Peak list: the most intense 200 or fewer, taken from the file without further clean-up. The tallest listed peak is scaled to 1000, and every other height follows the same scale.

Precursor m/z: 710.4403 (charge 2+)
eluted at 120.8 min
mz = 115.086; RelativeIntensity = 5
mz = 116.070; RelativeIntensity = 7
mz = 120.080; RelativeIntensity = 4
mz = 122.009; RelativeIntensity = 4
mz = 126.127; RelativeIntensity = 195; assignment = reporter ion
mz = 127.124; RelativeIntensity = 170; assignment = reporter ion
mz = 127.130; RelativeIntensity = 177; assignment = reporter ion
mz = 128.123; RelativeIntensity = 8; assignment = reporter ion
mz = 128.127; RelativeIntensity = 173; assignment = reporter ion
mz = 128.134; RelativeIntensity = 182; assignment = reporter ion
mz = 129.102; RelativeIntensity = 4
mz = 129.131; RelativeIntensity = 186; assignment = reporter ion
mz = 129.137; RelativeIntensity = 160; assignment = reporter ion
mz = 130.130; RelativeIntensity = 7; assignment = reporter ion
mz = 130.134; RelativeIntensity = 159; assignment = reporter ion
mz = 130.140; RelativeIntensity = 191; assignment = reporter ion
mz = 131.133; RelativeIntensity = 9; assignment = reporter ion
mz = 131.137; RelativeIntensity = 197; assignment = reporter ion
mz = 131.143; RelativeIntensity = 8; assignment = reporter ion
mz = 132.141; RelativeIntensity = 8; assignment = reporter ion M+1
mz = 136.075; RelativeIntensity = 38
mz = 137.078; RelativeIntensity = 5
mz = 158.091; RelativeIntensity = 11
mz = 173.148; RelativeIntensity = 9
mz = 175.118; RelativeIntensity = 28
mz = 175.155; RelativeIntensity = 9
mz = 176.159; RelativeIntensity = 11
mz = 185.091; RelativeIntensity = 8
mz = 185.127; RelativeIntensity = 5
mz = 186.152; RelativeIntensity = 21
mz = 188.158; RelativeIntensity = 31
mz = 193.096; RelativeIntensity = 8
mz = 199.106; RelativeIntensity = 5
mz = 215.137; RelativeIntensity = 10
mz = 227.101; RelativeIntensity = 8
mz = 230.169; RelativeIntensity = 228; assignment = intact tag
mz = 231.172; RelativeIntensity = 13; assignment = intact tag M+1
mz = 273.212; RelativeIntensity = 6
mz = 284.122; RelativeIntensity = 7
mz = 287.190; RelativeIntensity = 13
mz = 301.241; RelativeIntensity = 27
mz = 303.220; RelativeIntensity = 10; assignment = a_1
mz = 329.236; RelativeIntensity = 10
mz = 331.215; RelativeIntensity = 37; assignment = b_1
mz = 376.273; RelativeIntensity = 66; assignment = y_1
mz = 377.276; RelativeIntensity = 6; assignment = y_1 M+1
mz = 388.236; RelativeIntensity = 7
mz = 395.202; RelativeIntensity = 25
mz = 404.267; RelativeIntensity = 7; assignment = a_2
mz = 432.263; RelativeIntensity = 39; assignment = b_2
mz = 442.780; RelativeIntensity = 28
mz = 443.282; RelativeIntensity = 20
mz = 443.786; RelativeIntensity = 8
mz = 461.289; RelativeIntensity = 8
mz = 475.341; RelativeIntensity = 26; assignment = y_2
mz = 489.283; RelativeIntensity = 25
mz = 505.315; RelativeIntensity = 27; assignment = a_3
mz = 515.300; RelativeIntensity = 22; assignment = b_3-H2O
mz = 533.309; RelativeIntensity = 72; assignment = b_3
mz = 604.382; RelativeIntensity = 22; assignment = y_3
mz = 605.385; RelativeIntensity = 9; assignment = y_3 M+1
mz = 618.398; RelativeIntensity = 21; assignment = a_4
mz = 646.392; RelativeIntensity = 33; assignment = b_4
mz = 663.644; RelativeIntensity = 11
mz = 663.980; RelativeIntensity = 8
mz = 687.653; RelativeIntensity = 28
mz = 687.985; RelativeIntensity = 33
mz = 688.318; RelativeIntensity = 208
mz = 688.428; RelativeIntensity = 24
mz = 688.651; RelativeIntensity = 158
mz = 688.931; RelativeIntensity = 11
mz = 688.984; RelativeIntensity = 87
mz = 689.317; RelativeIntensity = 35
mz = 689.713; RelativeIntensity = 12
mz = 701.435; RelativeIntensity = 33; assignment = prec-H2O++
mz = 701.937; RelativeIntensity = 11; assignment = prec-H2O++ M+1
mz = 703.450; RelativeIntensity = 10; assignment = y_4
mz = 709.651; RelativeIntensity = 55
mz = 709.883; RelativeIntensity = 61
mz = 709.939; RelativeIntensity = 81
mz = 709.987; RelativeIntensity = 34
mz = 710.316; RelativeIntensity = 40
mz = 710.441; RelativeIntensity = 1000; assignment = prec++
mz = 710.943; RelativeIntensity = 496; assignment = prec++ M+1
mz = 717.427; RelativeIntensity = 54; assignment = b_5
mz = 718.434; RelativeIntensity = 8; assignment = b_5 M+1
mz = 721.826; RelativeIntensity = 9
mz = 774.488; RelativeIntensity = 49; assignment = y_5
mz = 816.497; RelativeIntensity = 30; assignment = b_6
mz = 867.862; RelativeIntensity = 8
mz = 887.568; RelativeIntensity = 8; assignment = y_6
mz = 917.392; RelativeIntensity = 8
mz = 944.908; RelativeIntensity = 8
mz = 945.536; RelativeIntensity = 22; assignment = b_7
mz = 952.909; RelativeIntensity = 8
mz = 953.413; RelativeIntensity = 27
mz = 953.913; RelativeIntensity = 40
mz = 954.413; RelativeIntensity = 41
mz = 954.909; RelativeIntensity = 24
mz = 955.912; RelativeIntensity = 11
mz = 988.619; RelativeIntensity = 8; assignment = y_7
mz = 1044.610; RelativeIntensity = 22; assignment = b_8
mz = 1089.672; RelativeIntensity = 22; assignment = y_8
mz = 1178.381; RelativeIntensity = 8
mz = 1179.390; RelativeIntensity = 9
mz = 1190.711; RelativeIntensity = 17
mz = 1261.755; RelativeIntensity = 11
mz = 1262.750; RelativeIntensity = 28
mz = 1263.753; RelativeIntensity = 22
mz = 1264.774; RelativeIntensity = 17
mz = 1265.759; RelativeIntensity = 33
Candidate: (+229.16)-TTTIAVEVK(+229.16) [firm]
Mods: a TMT 6/10/11-plex tag on the N-terminus and a TMT 6/10/11-plex tag on K9
Monoisotopic mass: 1418.8750 Da
Precursor mass error: -6.3 ppm
Explained intensity: 72%
Cleavages seen: 8 of 8
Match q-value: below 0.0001
Neutral mass: 1418.866 Da
Order not fixed by the main ion series: none

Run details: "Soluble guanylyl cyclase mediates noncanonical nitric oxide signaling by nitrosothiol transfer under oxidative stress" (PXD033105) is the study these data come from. The study's record names Mus musculus and Rattus norvegicus. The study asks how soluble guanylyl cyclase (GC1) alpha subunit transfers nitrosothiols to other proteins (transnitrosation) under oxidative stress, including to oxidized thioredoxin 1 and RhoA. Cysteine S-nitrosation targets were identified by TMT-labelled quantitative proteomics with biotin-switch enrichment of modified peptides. Cleaved with trypsin. Note that the instrument was Q Exactive HF.